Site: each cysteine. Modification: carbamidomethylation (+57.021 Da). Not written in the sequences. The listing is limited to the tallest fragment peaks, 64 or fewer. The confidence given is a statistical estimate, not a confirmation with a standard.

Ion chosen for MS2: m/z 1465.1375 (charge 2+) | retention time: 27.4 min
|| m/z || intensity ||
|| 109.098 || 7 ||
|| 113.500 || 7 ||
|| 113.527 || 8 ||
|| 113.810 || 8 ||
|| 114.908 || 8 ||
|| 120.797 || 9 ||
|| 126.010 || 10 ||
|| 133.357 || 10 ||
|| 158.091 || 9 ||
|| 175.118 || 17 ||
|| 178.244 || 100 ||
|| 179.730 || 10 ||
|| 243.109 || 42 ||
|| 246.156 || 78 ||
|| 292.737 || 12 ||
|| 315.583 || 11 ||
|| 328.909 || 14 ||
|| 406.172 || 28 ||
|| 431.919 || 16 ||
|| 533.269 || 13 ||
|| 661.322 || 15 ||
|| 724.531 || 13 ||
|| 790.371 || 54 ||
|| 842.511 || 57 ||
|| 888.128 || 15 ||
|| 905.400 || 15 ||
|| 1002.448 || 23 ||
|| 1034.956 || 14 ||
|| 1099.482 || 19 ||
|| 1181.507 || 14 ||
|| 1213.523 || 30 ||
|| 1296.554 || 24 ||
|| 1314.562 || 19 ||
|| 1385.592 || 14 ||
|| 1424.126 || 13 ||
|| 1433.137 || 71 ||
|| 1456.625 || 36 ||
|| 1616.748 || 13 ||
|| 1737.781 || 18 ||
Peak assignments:
mz,ion
246.156,y2
1433.137,p-CH4SO²⁺
790.371,y7
243.109,b2
1456.625,b13
1213.523,y11
406.172,b3
1296.554,b11-H2O
1314.562,b11
1099.482,y10
1737.781,y17-CH4SO
175.118,y1
661.322,y6
905.400,y8
1385.592,b12
533.269,y5
158.091,y1-NH3
Assignment: NQYVEIDHEEGAAIM(+15.99)NGHDEQATDAR
Chance of being right: 99%
Mods: oxidation on M15 | Monoisotopic mass: 2928.2580 Da | Intensity explained: 56% | Backbone bonds with an ion: 13 of 25 | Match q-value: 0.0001 | Order taken from the database: N1-Q2, V4-G11, I14-M15, G17-H18, A22-D24

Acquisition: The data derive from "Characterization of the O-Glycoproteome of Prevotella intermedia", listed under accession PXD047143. Source species: Prevotella intermedia ATCC 25611 = DSM 20706. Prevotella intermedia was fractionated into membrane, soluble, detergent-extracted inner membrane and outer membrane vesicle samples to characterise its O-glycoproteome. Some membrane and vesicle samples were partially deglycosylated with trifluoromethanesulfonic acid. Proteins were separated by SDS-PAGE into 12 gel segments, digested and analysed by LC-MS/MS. Protease used: trypsin. The mass spectrometer used for acquisition was Orbitrap Fusion Lumos.